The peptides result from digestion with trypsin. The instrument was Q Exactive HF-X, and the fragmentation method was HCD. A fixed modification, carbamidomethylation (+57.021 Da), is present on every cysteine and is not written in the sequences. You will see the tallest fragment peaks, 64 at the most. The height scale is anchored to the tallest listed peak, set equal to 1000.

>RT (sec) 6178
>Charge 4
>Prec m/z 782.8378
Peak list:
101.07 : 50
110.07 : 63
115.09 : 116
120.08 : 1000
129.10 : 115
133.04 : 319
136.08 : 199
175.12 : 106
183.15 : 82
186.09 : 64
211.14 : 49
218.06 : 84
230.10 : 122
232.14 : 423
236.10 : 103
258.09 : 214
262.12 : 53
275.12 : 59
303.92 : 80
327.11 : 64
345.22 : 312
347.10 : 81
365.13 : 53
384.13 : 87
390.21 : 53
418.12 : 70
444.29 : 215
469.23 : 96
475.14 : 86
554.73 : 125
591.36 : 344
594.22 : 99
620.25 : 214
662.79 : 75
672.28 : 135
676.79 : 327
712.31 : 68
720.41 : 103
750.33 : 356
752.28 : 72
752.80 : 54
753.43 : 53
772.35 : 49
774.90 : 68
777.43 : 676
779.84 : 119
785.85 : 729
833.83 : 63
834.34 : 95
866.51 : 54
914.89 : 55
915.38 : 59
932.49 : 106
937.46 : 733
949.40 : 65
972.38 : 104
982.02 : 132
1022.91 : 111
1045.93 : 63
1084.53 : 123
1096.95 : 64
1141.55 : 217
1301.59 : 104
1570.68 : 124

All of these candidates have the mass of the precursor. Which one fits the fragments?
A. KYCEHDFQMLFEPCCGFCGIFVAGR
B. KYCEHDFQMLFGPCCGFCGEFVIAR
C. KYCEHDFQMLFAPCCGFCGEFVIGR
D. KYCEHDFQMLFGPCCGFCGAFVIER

Pick C, KYCEHDFQMLFAPCCGFCGEFVIGR.

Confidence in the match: 99%
Assignments: {"101.07": "imm(Q)", "110.07": "imm(H)", "120.08": "imm(F)", "133.04": "imm(C(cam))", "136.08": "imm(Y)", "175.12": "y1", "218.06": "internal CG", "230.10": "internal PC-CO", "232.14": "y2", "258.09": "internal PC", "345.22": "y3", "347.10": "internal CGE", "365.13": "internal CGF", "418.12": "internal PCC", "444.29": "y4", "469.23": "y8^2", "475.14": "internal PCCG", "554.73": "b8^2", "591.36": "y5", "620.25": "b9^2", "676.79": "b10^2", "720.41": "y6", "750.33": "b11^2", "777.43": "y7", "779.84": "y13^2", "785.85": "b12^2", "937.46": "y8", "1022.91": "b16^2", "1084.53": "y9", "1141.55": "y10", "1301.59": "y11", "1570.68": "b12"}